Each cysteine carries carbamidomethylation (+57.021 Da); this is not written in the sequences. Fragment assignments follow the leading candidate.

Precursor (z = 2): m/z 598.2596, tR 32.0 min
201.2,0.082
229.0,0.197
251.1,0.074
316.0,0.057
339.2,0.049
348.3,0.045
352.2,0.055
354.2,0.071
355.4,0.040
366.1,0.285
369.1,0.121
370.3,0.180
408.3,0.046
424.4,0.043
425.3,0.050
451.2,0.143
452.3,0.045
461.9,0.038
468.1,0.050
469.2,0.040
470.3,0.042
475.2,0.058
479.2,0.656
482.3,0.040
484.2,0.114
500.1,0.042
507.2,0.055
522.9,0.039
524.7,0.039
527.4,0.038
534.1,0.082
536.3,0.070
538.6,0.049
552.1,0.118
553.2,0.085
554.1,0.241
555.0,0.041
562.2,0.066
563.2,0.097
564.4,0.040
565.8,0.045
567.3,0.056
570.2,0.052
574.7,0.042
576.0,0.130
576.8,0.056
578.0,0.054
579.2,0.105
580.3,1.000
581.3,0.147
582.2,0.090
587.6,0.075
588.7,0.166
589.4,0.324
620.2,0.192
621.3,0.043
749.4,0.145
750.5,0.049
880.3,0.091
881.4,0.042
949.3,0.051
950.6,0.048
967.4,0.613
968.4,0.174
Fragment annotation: a2 at 201.2 | b2 at 229.0 | b3 at 316.0 | y8²⁺ at 484.2 | b5 at 576.0 | precursor-H2O²⁺ at 589.4 | y5 at 620.2 | y5+i at 621.3 | y6 at 749.4 | y6+i at 750.5 | y7 at 880.3 | y7+i at 881.4 | y8-H2O at 949.3 | y8 at 967.4 | y8+i at 968.4
Plausible peptides:
#1 VESMESEQEK (0.90)
Formula: C47H78N12O22S | Precursor mass error: -2.3 ppm | Intensity explained: 31% | Source protein: Electron transfer flavoprotein subunit beta (etfB, Q1CZW6) | Location: 145-154 | Species: Myxococcus xanthus | Precursor neutral mass: 1194.505 Da

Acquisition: Species: Myxococcus xanthus DK 1622. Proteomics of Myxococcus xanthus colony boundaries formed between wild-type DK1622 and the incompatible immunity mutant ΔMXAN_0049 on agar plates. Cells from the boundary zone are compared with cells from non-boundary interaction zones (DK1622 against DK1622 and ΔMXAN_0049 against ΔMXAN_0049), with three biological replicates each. Sample details: strain: DK1622; material: colony cells from interaction zone; medium: CTT agar (1.5%); pairing: wild type with wild type (non-boundary); genotype: wild type. The digest was prepared with trypsin. Instrument: LTQ Orbitrap Velos, CID. Expect fragment mass errors of up to 0.5 m/z.